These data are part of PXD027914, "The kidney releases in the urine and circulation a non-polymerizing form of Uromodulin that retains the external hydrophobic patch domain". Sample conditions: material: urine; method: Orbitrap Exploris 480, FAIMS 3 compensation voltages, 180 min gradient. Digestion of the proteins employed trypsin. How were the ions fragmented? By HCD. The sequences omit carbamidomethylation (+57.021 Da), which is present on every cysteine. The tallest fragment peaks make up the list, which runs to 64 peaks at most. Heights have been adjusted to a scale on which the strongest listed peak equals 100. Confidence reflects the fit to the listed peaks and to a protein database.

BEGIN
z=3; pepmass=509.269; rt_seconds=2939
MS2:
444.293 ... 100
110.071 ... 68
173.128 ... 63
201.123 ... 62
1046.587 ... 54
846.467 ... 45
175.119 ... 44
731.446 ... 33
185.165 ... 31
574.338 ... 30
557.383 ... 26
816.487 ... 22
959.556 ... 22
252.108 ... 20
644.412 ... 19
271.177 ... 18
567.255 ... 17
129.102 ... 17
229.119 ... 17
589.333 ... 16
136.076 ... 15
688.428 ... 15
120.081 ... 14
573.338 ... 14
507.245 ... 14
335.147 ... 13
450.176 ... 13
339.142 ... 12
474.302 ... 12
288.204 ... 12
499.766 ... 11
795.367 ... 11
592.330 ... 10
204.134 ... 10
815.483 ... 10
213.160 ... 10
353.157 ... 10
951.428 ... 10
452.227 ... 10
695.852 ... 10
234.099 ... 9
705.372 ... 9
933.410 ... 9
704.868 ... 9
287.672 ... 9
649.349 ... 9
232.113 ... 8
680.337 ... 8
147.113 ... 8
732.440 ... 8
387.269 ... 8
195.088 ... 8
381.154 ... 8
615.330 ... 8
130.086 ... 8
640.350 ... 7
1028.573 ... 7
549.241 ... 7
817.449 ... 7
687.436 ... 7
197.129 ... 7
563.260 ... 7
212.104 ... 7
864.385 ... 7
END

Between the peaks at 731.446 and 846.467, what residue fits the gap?
Subtraction gives 115.021, which matches the residue mass of aspartate (D) (115.027).

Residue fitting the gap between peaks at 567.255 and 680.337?
Gap of 113.082 observed, consistent with residue mass 113.084 for leucine or isoleucine (L/I).

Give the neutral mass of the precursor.
Computed: 1524.785 Da. Method: (m/z − 1.00728) × 3.

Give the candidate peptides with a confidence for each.
1. VEGGHSIDSSLGVLR (0.99)

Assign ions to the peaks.
110.071 imm(H) | 175.119 y1+ | 185.165 int VL-CO | 195.088 int GH | 201.123 a2+ | 213.160 int VL | 229.119 b2+ | 252.108 int GGH | 271.177 y2-NH3+ | 288.204 y2+ | 339.142 int GGHS | 381.154 int EGGH | 387.269 y3+ | 444.293 y4+ | 549.241 b6-H2O+ | 557.383 y5+ | 567.255 b6+ | 592.330 y11++ | 640.350 y13-H2O++ | 644.412 y6+ | 649.349 y13++ | 680.337 b7+ | 704.868 y14-H2O++ | 705.372 y14-H2O++ isotope | 731.446 y7+ | 795.367 b8+ | 846.467 y8+ | 864.385 b9-H2O+ | 951.428 b10-H2O+ | 959.556 y9+ | 1028.573 y10-H2O+ | 1046.587 y10+

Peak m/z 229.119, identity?
m/z 229.119 is labelled b2+, which refers to the first 2 residues (VE), charge 1+.

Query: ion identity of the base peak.
m/z 444.293: y4+, the last 4 residues (GVLR), charge 1+.

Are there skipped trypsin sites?
None were missed.